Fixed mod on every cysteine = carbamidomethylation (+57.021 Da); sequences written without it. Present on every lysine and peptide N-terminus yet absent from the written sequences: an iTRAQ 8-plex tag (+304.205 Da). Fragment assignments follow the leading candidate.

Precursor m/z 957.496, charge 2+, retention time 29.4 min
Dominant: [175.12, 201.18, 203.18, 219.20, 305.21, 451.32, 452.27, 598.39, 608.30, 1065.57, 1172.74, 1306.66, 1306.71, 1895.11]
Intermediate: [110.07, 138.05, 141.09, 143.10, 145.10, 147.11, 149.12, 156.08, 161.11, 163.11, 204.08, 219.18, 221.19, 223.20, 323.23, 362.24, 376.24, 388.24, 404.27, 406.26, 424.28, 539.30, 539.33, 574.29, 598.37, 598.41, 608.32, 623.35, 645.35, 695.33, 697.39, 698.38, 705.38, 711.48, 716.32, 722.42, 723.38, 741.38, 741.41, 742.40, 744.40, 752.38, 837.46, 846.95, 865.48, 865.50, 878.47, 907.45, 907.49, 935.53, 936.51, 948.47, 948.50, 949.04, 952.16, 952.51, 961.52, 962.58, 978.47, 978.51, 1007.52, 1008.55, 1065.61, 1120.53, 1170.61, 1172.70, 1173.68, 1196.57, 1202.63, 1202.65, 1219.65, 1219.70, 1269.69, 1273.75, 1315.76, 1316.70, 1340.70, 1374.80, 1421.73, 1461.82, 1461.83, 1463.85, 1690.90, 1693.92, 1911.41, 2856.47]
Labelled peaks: y1+ +R at 175.12, y5+ at 574.29, y7+ +VA at 744.40, y8+ +Y at 907.45, y9+ +A at 978.51, y12+ +GLA at 1219.65, y13+ +S at 1306.66, y14+ +D at 1421.73, b1+ +T at 406.26, b3+ +SD at 608.32, b5+ +SG at 752.38, b7+ +LA at 936.51, b8+ +A at 1007.52, b9+ +Y at 1170.61, b10+ +V at 1269.69, b11+ +A at 1340.70, y12-NH3+ at 1202.63, parent-H2O++ at 948.50, tag ion at 305.21
Proposed peptide: TSDSGLAAYVAGQVDR
Est. probability: 99%
Formula: C74[13C]7H132N23[15N]O29; Bond coverage: 11 of 15; Stretches of unproven order: L6-A7, G12-D15

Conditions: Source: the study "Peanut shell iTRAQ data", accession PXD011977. The analysed material came from Arachis hypogaea. Sample details: run type: fraction series; material: shell; extract: high-pH reversed-phase peptide fraction; itraq channels: mixed treatment conditions. The protease used was trypsin. The data come from TripleTOF 5600.